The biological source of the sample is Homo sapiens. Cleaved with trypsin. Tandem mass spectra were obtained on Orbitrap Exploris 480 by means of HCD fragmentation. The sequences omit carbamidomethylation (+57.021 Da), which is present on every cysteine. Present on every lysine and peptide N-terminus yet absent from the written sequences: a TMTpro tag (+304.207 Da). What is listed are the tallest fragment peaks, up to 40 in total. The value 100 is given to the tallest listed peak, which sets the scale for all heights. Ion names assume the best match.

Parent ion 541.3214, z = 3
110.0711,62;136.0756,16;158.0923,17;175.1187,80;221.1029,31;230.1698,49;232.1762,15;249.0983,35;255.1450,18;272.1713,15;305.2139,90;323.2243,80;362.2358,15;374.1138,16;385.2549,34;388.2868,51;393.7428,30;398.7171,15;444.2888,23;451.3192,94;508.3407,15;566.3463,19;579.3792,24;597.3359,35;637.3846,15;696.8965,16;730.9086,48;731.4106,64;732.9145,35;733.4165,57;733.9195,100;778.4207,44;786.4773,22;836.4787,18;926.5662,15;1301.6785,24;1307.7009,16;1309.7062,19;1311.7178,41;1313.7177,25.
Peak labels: y1 +K 451.3192, y2 +Q 579.3792, y4 +EQ 836.4787, b4 786.4773, b4++ 393.7428, whole tag 305.2139
Peptide call: RPLDEQQK (90%)
Modifications: only the fixed ones; Chemical formula: C58[13C]14H122N16[15N]4O21; Precursor mass error: -1.3 ppm; Share of listed intensity explained: 19%; Source protein: Transforming growth factor-beta receptor-associated protein 1 (TGFBRAP1, Q8WUH2); Location: 564-571; Order not shown by the fragments: R1-D4, E5-Q6